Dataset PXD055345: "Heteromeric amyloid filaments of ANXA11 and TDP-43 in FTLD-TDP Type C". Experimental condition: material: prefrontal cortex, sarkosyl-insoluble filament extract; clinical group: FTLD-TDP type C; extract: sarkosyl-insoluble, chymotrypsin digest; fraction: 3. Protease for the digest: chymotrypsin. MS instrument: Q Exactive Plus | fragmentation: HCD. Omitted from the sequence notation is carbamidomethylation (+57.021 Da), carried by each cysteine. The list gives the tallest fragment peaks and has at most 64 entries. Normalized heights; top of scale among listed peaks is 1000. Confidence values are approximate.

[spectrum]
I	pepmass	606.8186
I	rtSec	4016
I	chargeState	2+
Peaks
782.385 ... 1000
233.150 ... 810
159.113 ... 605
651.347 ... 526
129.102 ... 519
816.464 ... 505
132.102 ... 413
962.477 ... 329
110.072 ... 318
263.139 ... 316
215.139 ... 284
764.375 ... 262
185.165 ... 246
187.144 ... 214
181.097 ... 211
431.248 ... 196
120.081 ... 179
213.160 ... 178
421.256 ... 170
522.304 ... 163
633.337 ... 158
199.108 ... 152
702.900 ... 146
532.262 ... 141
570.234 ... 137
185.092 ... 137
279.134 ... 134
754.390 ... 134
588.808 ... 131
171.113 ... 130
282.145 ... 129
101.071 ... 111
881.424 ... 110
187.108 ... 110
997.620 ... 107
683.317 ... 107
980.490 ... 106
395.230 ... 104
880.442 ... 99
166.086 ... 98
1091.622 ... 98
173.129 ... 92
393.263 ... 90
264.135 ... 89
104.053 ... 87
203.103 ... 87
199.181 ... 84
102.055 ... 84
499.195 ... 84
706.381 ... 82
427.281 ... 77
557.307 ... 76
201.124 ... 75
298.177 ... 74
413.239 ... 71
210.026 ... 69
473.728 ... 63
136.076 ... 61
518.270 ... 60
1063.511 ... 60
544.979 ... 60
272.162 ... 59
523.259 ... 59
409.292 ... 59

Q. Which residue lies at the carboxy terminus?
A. L/I (leucine or isoleucine).

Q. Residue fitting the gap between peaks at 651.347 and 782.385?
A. The residue matching the gap of 131.038 is methionine (M), residue mass 131.040.

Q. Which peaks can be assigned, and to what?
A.
y1 +L	132.102
y2 +T	233.150
y4 +PT	431.248
b2 +VL	213.160
b4 +AH	421.256
b5 +T	522.304
b6 +E	651.347
b7 +M	782.385
b9 +PT	980.490
y2-H2O	215.139
y4-H2O	413.239
b6-H2O	633.337
b7-H2O	764.375
b9-H2O	962.477
b10-H2O(2+)	532.262
a2	185.165
a4	393.263
a7	754.390
PT-CO internal	171.113
PT-H2O internal	181.097
TT-H2O internal	185.092
PT internal	199.108
TT internal	203.103
HTEM internal	499.195
Imm-E	102.055
Imm-M	104.053
Imm-H	110.072

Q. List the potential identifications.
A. VLAHTEMPTTL
P(correct): 99%
Other candidates: none found